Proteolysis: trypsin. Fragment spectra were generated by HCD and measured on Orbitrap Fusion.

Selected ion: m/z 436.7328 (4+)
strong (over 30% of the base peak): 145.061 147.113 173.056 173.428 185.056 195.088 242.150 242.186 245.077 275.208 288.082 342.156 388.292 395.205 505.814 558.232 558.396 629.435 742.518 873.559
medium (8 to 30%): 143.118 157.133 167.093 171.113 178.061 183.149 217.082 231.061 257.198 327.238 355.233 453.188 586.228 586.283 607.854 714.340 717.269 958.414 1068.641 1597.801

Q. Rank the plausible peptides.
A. LGDDEFGHMLAGILKK
Assignment confidence: 0.99
Close rivals: none

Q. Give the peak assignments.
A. a2 at 143.118, y1 at 147.113, b2 at 171.113, int. LAG at 242.150, y2-H2O at 257.198, y2 at 275.208, int. GDD at 288.082, int. FGH at 342.156, int. LAGI at 355.233, y3 at 388.292, y9²⁺ at 505.814, y5 at 558.396, y11²⁺ at 607.854, y6 at 629.435, y7 at 742.518, y8 at 873.559, b15 at 1597.801

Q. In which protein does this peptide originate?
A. fructokinase (Q42645, Beta vulgaris), residues 67 to 82.

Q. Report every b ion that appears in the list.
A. b2 and b15.